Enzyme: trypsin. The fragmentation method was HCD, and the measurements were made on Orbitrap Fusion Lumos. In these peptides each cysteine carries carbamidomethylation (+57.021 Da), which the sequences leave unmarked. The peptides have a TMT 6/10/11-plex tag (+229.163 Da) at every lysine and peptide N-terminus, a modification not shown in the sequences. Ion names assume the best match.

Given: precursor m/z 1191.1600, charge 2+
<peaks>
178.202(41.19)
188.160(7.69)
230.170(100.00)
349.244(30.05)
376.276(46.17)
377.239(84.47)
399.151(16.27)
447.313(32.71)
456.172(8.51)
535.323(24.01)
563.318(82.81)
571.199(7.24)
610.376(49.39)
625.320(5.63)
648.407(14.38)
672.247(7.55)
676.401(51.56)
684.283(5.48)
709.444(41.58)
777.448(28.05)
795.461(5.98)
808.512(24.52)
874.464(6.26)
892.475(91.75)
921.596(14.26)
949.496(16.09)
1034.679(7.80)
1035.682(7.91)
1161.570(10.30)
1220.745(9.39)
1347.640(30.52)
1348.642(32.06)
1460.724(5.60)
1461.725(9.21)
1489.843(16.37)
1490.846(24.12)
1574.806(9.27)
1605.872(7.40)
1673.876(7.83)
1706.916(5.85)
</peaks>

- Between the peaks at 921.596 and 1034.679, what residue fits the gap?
  For a gap of 113.083, the match is leucine or isoleucine (L/I), with residue mass 113.084.

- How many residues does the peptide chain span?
  17 residues long.

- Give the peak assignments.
  - 376.276: y1+ +K
- 447.313: y2+ +A
- 610.376: y3+ +Y
- 709.444: y4+ +V
- 808.512: y5+ +V
- 921.596: y6+ +L
- 1034.679: y7+ +I
- 1220.745: y9+ +AD
- 1489.843: y12+ +GPD
- 377.239: b1+ +F
- 563.318: b2+ +W
- 676.401: b3+ +I
- 777.448: b4+ +T
- 892.475: b5+ +N[+0.9840]
- 949.496: b6+ +G
- 1161.570: b8+ +PD
- 1347.640: b10+ +AD
- 1460.724: b11+ +I
- 874.464: b5-H2O+
- 349.244: a1+
- 535.323: a2+
- 648.407: a3+
- 399.151: int(PDAD)
- 625.320: int(PDADIL)
- 230.170: whole tag
- 1035.682: y7+ iso1
- 1348.642: b10+ iso1
- 1461.725: b11+ iso1
- 1490.846: y12+ iso1

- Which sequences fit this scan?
  FWITN[+0.9840]GPDADILVVYAK
How sure: near certain

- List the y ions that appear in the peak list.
  y1, y2, y3, y4, y5, y6, y7, y9 and y12.

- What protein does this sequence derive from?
  Isovaleryl-CoA dehydrogenase, mitochondrial (Ivd, Q9JHI5), residues 195 to 211.

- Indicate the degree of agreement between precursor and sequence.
  The theoretical m/z is 1191.1615, which gives an error of -1.3 ppm.

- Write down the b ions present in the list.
  b1, b2, b3, b4, b5, b6, b8, b10 and b11.